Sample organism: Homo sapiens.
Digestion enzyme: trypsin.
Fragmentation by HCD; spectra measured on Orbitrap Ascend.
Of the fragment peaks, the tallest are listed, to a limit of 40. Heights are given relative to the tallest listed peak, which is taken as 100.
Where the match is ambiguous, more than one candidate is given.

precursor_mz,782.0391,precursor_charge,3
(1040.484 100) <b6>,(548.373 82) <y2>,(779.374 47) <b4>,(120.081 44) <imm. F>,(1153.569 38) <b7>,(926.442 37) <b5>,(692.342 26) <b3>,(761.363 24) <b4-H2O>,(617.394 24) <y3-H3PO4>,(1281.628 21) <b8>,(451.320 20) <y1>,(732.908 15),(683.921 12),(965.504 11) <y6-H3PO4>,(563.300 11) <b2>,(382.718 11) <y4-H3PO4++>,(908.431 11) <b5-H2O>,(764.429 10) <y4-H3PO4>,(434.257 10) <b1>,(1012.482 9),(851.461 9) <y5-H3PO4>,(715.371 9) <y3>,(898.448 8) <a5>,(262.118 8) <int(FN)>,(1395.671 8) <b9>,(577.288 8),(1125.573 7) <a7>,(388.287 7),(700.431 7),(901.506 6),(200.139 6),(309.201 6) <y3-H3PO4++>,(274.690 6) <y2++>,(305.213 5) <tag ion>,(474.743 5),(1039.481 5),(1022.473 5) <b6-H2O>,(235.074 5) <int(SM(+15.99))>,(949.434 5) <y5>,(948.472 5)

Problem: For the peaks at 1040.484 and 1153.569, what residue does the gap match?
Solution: The residue mass of leucine or isoleucine (L/I) is 113.084, which matches the gap of 113.085.

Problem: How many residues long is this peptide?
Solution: Residue count: 14.

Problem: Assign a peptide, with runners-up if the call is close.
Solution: (+304.21)-EEESFNIQNSM(+15.99)S(+79.97)PK(+304.21) (99%)

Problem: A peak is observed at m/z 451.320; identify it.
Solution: For m/z 451.320, the assignment is y1: the last residue (K), charge 1+.

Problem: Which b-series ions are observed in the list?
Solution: b1, b2, b3, b4, b5, b6, b7, b8 and b9.